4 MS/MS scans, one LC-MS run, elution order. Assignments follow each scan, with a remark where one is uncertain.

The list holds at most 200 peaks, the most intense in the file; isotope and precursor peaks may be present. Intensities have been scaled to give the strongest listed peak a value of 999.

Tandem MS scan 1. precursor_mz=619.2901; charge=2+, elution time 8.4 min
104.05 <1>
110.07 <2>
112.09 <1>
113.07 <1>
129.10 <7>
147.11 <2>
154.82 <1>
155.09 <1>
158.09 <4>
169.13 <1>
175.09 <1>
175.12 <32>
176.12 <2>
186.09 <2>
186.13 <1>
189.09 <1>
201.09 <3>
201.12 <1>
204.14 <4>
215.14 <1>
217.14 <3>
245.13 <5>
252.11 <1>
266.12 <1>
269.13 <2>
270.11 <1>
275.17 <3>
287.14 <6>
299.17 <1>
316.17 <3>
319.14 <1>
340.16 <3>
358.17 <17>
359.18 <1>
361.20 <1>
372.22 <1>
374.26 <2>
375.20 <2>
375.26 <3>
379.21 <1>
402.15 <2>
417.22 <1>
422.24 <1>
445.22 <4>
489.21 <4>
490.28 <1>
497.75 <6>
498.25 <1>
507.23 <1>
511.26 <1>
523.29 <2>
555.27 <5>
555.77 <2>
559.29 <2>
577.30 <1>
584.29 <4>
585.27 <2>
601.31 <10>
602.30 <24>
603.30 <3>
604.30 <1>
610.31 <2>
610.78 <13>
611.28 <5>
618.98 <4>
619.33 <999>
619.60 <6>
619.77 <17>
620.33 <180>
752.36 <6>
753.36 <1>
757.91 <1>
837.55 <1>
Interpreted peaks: none made
Leading candidate: none found

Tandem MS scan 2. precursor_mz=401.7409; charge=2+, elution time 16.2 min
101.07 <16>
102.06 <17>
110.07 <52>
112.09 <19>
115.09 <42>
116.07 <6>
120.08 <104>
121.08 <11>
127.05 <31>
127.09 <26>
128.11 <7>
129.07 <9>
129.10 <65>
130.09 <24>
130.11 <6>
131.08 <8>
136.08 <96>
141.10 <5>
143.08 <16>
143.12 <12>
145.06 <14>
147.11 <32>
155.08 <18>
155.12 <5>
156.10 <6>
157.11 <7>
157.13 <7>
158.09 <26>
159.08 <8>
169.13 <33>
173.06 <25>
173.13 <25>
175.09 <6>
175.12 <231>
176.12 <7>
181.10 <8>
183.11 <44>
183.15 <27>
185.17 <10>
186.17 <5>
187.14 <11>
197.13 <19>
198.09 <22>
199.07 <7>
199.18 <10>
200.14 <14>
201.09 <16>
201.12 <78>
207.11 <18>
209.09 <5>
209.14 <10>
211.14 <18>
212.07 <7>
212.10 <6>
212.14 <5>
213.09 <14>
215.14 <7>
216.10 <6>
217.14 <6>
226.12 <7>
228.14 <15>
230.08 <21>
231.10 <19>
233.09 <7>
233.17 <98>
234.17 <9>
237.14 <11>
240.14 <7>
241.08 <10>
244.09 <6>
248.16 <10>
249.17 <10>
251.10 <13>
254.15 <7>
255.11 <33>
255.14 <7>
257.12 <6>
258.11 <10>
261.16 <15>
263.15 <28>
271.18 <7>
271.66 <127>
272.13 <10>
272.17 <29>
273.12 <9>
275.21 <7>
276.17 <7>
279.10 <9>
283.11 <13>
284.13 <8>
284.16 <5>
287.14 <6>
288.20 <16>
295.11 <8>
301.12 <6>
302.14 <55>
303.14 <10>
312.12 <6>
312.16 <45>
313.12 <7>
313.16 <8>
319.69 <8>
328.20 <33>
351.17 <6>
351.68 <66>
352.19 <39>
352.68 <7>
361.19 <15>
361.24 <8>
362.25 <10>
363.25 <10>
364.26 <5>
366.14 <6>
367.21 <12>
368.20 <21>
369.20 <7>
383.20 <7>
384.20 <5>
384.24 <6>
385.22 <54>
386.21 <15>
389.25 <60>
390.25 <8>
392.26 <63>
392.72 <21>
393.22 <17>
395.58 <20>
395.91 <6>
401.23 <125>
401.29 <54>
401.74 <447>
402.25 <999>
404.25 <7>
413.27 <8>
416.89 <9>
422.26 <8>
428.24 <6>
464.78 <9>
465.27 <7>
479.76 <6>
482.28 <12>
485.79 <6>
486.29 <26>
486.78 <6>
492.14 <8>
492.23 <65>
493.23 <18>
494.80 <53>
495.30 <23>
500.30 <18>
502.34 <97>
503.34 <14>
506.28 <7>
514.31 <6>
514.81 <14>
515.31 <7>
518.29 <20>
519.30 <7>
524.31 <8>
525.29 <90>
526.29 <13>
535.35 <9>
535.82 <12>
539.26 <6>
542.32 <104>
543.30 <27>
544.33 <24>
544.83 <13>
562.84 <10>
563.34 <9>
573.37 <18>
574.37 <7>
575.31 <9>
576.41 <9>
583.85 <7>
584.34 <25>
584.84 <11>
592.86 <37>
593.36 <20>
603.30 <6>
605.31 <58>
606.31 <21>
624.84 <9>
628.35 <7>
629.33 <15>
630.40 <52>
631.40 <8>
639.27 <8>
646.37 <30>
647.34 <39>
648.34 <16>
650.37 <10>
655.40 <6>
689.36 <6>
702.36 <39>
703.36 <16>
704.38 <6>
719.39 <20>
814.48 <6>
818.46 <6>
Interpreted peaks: none made
Leading candidate: no peptide assigned

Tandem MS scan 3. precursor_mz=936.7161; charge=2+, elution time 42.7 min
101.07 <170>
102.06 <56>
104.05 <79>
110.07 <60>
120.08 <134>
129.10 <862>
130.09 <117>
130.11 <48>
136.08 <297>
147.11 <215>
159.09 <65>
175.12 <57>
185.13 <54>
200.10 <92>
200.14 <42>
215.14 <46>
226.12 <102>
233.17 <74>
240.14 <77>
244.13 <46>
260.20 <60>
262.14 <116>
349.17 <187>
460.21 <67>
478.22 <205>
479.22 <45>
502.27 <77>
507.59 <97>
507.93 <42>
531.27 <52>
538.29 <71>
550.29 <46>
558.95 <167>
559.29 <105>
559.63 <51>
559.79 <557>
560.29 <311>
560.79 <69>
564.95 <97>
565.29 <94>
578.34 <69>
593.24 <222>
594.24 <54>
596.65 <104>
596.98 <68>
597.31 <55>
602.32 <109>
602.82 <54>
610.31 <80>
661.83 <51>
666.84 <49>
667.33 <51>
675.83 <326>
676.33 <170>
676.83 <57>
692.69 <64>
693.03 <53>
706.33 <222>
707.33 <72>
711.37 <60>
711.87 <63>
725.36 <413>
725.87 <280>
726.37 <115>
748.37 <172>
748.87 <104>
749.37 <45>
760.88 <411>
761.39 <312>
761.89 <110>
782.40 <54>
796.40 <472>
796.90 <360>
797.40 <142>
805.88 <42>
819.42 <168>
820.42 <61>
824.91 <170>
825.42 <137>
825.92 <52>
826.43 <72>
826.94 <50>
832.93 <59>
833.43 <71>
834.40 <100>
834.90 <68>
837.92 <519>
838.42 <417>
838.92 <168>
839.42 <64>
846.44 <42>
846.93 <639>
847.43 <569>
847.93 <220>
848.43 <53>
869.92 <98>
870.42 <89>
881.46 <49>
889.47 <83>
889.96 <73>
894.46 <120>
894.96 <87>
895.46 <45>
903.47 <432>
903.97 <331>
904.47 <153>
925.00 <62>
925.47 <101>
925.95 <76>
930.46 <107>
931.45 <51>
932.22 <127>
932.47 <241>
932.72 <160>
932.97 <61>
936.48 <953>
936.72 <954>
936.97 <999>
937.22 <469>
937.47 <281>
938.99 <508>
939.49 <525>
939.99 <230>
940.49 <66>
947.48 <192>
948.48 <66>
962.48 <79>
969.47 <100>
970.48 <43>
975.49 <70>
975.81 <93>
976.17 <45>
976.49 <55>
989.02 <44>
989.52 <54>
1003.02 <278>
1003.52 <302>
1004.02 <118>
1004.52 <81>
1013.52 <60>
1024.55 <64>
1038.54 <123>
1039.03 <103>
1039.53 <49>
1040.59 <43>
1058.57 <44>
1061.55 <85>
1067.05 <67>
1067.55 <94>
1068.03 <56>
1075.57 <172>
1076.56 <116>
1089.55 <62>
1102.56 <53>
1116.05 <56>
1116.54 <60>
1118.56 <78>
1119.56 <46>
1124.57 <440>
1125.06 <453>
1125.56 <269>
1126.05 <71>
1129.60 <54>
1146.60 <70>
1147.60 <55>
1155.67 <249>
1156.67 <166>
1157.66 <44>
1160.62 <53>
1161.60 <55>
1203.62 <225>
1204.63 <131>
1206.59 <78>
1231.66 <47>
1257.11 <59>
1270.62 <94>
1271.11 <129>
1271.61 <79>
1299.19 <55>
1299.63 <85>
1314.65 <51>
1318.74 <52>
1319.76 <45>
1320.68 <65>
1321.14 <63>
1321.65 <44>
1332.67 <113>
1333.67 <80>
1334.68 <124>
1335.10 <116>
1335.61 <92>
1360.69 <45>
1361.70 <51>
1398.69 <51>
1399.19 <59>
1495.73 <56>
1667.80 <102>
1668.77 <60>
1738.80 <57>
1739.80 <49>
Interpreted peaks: none made
Leading candidate: no peptide assigned
Part of the spectrum fits: RAFRETLEDTMVAATLAQAGDYEGAKQILDESDK/4 at m/z 936.47, with y1 147.11, y2 262.14, y3 349.17, y4 478.22, y5 593.24, y6 706.33, y9 1075.57, b9 1118.56, y10 1146.60, y11 1203.62, y12 1332.67, y13 1495.73

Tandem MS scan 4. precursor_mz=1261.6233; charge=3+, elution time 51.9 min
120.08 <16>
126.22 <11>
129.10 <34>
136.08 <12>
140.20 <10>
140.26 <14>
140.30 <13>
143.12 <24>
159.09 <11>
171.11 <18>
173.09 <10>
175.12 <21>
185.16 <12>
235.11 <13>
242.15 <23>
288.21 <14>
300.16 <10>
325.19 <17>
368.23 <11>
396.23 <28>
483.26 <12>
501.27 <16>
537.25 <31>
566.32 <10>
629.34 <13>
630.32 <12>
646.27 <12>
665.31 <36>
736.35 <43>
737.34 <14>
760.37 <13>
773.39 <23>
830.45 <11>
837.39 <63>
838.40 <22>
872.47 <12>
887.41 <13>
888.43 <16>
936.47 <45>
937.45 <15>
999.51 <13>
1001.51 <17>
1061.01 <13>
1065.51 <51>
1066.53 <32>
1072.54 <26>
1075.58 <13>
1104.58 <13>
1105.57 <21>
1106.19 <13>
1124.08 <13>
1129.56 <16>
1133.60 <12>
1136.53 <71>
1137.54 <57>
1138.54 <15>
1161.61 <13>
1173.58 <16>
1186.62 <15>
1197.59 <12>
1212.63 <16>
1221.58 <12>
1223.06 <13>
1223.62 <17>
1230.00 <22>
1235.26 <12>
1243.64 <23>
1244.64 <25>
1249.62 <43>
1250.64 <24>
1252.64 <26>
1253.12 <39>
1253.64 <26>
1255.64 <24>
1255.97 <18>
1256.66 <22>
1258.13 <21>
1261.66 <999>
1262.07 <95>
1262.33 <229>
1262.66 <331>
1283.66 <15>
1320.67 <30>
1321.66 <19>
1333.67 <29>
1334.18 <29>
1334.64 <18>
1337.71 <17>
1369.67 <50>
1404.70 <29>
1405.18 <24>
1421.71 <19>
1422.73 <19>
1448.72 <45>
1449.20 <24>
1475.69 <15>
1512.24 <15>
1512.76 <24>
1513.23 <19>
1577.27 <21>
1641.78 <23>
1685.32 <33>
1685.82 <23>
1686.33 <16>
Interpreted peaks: none made
Leading candidate: no confident match

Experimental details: The study's record names Nitratidesulfovibrio vulgaris str. Hildenborough and Methanococcus maripaludis S2. The proteins had been digested by trypsin. Tandem mass spectra were obtained on Orbitrap Exploris 480 by means of HCD fragmentation.